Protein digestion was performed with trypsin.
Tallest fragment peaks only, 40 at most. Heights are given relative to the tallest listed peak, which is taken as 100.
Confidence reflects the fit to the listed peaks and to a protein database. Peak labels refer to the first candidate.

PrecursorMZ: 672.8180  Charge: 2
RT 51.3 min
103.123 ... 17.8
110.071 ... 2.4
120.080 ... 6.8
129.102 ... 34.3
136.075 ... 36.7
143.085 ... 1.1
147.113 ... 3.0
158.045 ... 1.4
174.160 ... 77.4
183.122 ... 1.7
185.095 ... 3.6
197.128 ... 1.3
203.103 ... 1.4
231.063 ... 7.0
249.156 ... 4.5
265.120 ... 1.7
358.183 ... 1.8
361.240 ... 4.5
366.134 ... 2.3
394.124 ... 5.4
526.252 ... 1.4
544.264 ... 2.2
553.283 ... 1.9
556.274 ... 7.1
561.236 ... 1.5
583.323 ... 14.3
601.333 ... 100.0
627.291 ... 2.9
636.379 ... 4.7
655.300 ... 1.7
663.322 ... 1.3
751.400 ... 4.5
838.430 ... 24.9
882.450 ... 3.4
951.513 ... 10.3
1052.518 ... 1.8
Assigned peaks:
y1 +K: 147.113
y3 +TL: 361.240
y5 +FQ: 636.379
y6 +D: 751.400
y7 +S: 838.430
y8 +L: 951.513
b2 +DD: 231.063
b3 +Y: 394.124
y1-18: 129.102
a3: 366.134
imm(F): 120.080
imm(Y): 136.075
Proposed sequence: DDYLSDFQTLK [99%]
Modifications: none
Theoretical neutral mass: 1343.6245 Da
Mass error: -2.3 ppm
Share of listed intensity explained: 36%
Bonds covered: 7 of 10
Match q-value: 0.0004
Order not fixed by the main ion series: F7-Q8, T9-L10